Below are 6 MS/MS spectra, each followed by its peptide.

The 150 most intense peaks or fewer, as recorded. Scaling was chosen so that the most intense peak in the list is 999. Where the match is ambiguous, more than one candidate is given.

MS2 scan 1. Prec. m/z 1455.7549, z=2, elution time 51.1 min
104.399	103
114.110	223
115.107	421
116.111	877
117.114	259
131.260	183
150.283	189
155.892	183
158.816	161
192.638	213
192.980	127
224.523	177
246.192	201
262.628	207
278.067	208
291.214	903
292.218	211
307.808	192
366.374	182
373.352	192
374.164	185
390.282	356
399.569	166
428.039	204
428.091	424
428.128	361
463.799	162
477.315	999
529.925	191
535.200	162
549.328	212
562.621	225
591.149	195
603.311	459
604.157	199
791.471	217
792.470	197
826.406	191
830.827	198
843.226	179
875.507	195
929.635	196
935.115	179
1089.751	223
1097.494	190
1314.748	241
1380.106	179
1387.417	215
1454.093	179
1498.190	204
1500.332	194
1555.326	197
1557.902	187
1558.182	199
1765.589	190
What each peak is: y1+ 291.214, y2+ 390.282, y3+ 477.315, y6+ 791.471, b4+ 603.311, b5+ 875.507, reporter ion 114.110, reporter ion 115.107, reporter ion 116.111, reporter ion 117.114, y1+ iso1 292.218, y6+ iso1 792.470
Best match: [iTRAQ4plex]-TEIDK[iTRAQ4plex]PSQM[Oxidation]QVTDVQDNSISVK[iTRAQ4plex] (confidence 0.90)
Protein's organism: Homo sapiens

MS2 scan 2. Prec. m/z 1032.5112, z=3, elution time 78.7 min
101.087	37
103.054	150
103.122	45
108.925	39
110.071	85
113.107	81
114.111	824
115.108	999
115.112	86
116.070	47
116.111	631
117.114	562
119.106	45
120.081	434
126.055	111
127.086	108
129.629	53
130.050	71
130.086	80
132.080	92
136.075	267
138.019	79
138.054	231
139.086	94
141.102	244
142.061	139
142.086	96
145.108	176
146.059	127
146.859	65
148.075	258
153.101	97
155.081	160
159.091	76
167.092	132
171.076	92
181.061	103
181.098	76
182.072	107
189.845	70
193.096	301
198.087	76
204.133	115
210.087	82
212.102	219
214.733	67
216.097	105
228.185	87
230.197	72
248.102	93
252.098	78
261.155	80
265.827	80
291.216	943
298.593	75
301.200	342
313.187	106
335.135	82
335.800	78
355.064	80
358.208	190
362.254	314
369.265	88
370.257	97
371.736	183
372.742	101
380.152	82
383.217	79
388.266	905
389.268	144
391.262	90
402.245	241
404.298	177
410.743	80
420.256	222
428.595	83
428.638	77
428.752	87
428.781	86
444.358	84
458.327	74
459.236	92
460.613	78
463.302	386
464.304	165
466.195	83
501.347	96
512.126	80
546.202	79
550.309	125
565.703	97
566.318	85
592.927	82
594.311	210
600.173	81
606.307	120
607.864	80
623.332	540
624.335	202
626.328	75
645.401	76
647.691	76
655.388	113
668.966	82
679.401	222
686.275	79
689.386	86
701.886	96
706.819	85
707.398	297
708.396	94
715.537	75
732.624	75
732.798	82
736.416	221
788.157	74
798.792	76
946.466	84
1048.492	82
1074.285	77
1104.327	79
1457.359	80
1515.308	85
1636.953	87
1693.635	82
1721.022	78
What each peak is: y1+ 291.216, y2+ 362.254, y3+ 463.302, y4+ 623.332, y5+ 736.416, b2+ 383.217, b5+ 594.311, b6+ 707.398, b7++ 410.743, y4-NH3+ 606.307, b6-H2O+ 689.386, a5+ 566.318, a6+ 679.401, int GPG 212.102, immonium H 110.071, immonium F 120.081, reporter ion 114.111, reporter ion 115.108, reporter ion 115.112, reporter ion 116.111, reporter ion 117.114, y3+ iso1 464.304, y4+ iso1 624.335, b6+ iso1 708.396
Best match: [iTRAQ4plex]-HTGPGILSM[Oxidation]ANAGPNTNGSQFFIC[Carbamidomethyl]TAK[iTRAQ4plex] (confidence 0.90)
Protein's organism: Homo sapiens

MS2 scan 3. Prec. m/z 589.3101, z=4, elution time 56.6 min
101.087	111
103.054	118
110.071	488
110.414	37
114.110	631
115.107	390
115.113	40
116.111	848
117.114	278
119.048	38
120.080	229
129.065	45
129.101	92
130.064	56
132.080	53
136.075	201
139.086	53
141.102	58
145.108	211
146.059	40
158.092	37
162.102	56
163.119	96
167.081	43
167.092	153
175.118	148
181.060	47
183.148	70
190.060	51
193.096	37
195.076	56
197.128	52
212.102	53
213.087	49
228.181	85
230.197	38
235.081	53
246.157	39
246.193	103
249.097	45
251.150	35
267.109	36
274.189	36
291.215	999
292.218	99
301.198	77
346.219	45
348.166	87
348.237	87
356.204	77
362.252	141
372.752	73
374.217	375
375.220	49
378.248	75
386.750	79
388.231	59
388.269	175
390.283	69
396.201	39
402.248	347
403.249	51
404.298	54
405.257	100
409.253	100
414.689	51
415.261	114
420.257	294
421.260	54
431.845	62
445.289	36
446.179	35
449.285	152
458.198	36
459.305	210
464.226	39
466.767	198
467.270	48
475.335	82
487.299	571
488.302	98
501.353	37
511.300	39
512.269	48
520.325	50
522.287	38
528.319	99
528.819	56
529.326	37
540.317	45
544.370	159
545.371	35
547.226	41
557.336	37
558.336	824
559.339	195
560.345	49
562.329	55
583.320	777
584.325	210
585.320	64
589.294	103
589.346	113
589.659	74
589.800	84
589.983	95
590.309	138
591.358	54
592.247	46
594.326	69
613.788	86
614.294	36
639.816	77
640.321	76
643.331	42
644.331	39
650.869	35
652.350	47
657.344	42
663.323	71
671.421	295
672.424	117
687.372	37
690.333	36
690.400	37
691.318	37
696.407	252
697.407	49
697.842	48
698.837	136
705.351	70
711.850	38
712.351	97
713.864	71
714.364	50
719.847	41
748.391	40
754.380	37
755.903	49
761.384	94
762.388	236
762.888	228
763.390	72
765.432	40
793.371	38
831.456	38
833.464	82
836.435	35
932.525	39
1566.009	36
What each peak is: y1+ 291.215, y2+ 420.257, y3+ 583.320, y4+ 696.407, y5+ 833.464, y6+ 932.525, y6++ 466.767, y10++ 713.864, y11++ 762.388, b1+ 246.157, b2+ 374.217, b3+ 487.299, b4+ 558.336, b5+ 671.421, b6+ 831.456, b11++ 711.850, b12++ 761.384, y1-NH3+ 274.189, y2-H2O+ 402.248, y7-H2O++ 522.287, y10-NH3++ 705.351, b2-H2O+ 356.204, a2+ 346.219, a3+ 459.305, int PN 212.102, int HE-H2O 249.097, int HI 251.150, int HE 267.109, int PNNHE 592.247, int PNNHEV 691.318, immonium H 110.071, immonium Y 136.075, whole tag 145.108, reporter ion 114.110, reporter ion 115.107, reporter ion 115.113, reporter ion 116.111, reporter ion 117.114, y1+ iso1 292.218, b2+ iso1 375.220, y2-H2O+ iso1 403.249, y2+ iso1 421.260, y6++ iso1 467.270, b3+ iso1 488.302, b4+ iso1 559.339, b4+ iso2 560.345, y3+ iso1 584.325, b5+ iso1 672.424, y4+ iso1 697.407, y10++ iso1 714.364, y11++ iso1 762.888, y11++ iso2 763.390
Best match: [iTRAQ4plex]-TQIAIC[Carbamidomethyl]PNNHEVHIYEK[iTRAQ4plex] (confidence 0.99)
Protein's organism: Homo sapiens

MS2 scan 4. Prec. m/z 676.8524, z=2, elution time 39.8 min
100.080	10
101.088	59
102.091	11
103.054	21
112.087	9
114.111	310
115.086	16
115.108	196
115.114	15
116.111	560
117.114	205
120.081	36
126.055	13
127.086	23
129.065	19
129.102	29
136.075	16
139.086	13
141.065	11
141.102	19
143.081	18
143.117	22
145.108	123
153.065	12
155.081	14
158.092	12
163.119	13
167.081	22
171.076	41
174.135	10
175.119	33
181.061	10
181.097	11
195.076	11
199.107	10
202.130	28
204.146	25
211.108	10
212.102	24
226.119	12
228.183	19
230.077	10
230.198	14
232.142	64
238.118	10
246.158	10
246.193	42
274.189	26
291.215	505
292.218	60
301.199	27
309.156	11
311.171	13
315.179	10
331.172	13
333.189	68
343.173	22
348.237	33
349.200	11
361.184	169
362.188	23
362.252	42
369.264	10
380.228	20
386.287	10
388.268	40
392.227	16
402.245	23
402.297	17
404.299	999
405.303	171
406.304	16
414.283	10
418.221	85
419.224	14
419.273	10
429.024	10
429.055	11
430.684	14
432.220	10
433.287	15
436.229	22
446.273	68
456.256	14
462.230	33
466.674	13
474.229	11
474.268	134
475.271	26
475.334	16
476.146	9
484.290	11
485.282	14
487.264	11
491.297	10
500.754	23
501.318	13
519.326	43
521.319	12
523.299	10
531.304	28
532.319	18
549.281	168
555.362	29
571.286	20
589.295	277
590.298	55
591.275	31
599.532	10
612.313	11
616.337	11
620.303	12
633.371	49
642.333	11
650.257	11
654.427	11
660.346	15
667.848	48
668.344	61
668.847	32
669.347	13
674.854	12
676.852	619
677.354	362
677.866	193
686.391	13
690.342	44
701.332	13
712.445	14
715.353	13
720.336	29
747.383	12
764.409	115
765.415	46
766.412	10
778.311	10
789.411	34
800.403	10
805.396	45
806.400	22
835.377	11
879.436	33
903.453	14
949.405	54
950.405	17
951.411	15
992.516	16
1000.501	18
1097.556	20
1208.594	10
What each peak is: y1+ 291.215, y2+ 404.299, y3+ 519.326, y4+ 633.371, y5+ 764.409, y6+ 879.436, y7+ 992.516, b1+ 232.142, b2+ 361.184, b3+ 474.268, b4+ 589.295, b5+ 720.336, b7+ 949.405, y1-NH3+ 274.189, y2-H2O+ 386.287, y3-H2O+ 501.318, y4-NH3+ 616.337, y5-NH3+ 747.383, b2-H2O+ 343.173, b3-H2O+ 456.256, b4-H2O+ 571.286, a1+ 204.146, a2+ 333.189, a3+ 446.273, precursor-H2O++ 667.848, precursor-NH3++ 668.344, precursor++ 676.852, int ND 230.077, int DMND 476.146, whole tag 145.108, reporter ion 114.111, reporter ion 115.108, reporter ion 115.114, reporter ion 116.111, reporter ion 117.114, y1+ iso1 292.218, b2+ iso1 362.188, y2+ iso1 405.303, y2+ iso2 406.304, b3+ iso1 475.271, b4+ iso1 590.298, precursor-NH3++ iso1 668.847, precursor-NH3++ iso2 669.347, precursor++ iso1 677.354, y5+ iso1 765.415, y5+ iso2 766.412, b7+ iso1 950.405, b7+ iso2 951.411
Best match: [iTRAQ4plex]-SEIDMNDIK[iTRAQ4plex] (confidence 0.99)
Protein's organism: Homo sapiens

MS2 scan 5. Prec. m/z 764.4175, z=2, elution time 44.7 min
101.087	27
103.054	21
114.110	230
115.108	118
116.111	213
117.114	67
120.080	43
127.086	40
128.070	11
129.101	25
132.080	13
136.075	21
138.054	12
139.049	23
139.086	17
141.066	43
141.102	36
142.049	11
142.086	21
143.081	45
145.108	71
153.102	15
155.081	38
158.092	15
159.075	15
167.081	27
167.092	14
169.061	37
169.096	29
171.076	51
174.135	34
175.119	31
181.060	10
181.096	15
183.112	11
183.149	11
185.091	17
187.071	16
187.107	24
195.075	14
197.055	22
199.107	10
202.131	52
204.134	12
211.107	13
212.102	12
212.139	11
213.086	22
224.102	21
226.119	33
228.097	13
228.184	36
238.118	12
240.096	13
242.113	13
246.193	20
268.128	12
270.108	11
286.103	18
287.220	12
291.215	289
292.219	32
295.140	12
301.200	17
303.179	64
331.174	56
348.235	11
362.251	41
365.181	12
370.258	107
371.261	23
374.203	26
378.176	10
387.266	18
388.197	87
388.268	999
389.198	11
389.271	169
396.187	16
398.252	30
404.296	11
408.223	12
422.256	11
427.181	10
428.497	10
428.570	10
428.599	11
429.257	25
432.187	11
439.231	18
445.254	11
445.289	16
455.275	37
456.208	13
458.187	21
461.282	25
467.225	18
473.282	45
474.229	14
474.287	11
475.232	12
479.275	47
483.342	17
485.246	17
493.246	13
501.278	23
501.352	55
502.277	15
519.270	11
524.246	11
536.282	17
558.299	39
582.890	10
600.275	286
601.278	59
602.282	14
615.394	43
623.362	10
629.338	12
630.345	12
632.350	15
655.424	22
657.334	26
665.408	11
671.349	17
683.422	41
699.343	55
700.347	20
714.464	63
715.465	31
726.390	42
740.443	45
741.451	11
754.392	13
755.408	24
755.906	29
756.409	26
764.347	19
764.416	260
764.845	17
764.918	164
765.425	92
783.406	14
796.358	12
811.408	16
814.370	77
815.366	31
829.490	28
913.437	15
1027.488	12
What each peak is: y1+ 291.215, y2+ 388.268, y3+ 501.352, y4+ 615.394, y5+ 714.464, y6+ 829.490, b1+ 202.131, b2+ 331.174, b3+ 388.197, b4+ 485.246, b5+ 600.275, b6+ 699.343, b7+ 814.370, b8+ 913.437, b9+ 1027.488, y2-H2O+ 370.258, y3-H2O+ 483.342, b7-H2O+ 796.358, a1+ 174.135, a2+ 303.179, a6+ 671.349, precursor-H2O++ 755.408, precursor-NH3++ 755.906, precursor++ 764.416, int GP-CO 127.086, int GP 155.081, int EG-CO 159.075, int EG-H2O 169.061, int PD-CO 185.091, int EG 187.071, int PD 213.086, int GPD 270.108, int PDVD 427.181, whole tag 145.108, reporter ion 114.110, reporter ion 115.108, reporter ion 116.111, reporter ion 117.114, y1+ iso1 292.219, y2-H2O+ iso1 371.261, b3+ iso1 389.198, y2+ iso1 389.271, b5+ iso1 601.278, b5+ iso2 602.282, b6+ iso1 700.347, y5+ iso1 715.465, precursor-NH3++ iso1 756.409, precursor++ iso1 764.918, precursor++ iso2 765.425, b7+ iso1 815.366
Best match: [iTRAQ4plex]-GEGPDVDVNLPK[iTRAQ4plex] (confidence 0.99)
Protein's organism: Homo sapiens

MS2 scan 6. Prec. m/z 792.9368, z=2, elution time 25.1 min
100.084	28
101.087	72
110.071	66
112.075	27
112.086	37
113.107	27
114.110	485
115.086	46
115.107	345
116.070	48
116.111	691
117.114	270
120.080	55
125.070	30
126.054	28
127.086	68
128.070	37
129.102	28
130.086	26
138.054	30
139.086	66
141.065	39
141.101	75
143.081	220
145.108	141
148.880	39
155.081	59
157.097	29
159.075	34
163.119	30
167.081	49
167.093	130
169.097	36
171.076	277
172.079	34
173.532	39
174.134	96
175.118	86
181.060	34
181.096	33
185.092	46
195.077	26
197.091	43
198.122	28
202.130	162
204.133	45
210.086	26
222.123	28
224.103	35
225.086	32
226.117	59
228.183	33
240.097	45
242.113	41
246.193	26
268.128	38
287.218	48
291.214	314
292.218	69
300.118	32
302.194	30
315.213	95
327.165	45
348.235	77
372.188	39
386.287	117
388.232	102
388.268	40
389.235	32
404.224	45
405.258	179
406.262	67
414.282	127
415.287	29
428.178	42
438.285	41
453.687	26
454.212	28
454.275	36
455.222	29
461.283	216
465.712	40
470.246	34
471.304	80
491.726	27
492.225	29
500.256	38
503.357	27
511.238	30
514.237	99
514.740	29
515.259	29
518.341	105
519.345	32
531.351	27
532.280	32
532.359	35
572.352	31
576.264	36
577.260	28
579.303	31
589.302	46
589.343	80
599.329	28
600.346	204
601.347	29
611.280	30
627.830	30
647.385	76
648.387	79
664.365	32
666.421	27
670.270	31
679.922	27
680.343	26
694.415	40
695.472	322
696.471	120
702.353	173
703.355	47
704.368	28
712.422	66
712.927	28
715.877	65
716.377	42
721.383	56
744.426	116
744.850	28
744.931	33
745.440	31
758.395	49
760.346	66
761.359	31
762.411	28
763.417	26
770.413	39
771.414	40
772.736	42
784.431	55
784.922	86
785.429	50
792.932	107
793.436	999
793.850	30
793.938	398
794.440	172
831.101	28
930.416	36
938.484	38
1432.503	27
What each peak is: y1+ 291.214, y2+ 405.258, y3+ 518.341, y4+ 647.385, y5+ 762.411, b2+ 531.351, b3+ 694.415, b5+ 938.484, y2-NH3+ 388.232, a2+ 503.357, a3+ 666.421, precursor++ 792.932, whole tag 145.108, reporter ion 114.110, reporter ion 115.107, reporter ion 116.111, reporter ion 117.114, y1+ iso1 292.218, y2-NH3+ iso1 389.235, y2+ iso1 406.262, y3+ iso1 519.345, y5+ iso1 763.417
Best match: [iTRAQ4plex]-NK[iTRAQ4plex]YEDEINK[iTRAQ4plex] (confidence 0.90)

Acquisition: Taxon: Homo sapiens. Sample conditions: material: brain vessel tissue; groups in itraq mix: control and three intracranial aneurysm subgroups (pooled). Digestion: trypsin. Fragmentation by HCD; spectra measured on LTQ Orbitrap.